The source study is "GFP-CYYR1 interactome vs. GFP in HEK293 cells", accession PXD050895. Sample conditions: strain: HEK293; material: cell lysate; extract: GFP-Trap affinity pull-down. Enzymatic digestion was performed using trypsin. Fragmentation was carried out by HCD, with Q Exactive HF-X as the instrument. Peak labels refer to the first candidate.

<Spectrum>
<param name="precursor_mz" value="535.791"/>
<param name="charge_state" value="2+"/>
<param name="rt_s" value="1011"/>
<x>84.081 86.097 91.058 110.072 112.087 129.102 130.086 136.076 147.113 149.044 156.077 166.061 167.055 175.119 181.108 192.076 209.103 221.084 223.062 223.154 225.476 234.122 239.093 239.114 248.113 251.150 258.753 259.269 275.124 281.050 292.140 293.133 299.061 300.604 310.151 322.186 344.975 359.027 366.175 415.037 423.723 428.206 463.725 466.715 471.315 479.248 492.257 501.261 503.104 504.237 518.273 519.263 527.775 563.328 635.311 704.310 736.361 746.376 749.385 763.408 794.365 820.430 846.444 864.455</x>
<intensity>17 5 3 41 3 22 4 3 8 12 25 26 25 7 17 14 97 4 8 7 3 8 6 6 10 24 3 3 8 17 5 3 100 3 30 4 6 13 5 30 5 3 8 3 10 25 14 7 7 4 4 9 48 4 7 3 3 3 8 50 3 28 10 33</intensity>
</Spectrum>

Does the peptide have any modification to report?
Negative.

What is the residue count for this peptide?
9 amino acid residues.

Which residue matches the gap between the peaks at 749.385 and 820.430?
The separation is 71.045, consistent with alanine (A) at residue mass 71.037.

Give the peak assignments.
175.119 [y1 +R], 563.328 [y4 +KPY], 749.385 [y6 +GE], 820.430 [y7 +A], 479.248 [y8++ +H], 251.150 [b2 +IH], 322.186 [b3 +A], 223.154 [a2], 84.081 [imm(K-NH3)], 86.097 [imm(L/I)], 110.072 [imm(H)], 112.087 [imm(R-NH3)], 136.076 [imm(Y)]

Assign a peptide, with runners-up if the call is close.
IHAGEKPYR - 0.98